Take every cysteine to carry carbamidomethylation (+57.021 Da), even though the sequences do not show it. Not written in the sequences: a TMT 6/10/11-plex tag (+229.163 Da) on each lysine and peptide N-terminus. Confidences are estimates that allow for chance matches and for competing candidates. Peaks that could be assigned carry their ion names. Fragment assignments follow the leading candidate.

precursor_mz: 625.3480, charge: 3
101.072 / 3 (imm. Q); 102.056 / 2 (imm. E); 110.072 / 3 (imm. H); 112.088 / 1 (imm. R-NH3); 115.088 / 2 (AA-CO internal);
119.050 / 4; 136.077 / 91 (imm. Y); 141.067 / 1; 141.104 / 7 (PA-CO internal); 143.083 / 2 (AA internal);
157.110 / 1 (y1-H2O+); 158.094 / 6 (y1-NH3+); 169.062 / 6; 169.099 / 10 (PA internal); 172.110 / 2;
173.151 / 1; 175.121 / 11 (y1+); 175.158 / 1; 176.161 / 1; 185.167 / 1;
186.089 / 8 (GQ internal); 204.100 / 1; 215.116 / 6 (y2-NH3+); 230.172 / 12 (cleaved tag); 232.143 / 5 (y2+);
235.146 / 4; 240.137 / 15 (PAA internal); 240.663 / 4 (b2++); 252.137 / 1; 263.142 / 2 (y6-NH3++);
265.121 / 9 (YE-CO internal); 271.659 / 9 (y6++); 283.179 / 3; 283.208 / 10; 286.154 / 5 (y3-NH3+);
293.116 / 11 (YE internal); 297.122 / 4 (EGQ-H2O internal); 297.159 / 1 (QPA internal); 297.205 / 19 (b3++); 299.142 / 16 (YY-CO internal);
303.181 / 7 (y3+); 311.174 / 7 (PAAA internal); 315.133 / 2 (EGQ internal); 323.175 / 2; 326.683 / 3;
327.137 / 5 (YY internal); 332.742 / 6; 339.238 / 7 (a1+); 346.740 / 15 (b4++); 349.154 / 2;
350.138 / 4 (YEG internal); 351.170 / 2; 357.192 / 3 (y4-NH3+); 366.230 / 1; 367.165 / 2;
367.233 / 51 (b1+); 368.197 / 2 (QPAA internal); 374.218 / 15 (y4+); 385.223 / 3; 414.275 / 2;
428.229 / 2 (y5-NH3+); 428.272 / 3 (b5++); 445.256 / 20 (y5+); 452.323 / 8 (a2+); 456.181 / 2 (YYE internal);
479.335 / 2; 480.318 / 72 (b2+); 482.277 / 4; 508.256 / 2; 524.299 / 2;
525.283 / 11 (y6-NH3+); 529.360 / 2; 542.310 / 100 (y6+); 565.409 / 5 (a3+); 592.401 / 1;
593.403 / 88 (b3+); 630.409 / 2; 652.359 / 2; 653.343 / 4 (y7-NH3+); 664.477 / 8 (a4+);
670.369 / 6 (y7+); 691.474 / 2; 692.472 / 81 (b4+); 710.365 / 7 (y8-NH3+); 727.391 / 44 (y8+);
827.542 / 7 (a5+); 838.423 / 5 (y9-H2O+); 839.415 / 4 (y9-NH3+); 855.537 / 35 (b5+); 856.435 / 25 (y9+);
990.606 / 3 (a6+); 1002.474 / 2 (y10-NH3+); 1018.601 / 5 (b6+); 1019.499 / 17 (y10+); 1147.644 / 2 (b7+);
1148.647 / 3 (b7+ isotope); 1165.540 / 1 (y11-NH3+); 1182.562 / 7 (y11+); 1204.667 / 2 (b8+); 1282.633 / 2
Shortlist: {"HILVYYEGQPAAAGR": "99%"}
Monoisotopic mass: 1873.0049 Da; Precursor mass error: +9.2 ppm; Share of listed intensity explained: 92%; Cleavages seen: 14 of 14; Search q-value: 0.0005; Source protein: GCN5-related N-acetyltransferase (Dhaf_3245, B8G1L1); Location: 46-60; Stretches of unproven order: none

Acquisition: Taxonomy: Desulfitobacterium hafniense DCB-2. Sample conditions: strain: DCB-2; material: cells; extract: OFF-Gel peptide fraction; fraction: 09. The enzyme used for digestion was trypsin. Instrument used: Orbitrap Fusion Lumos. Fragmentation used: HCD.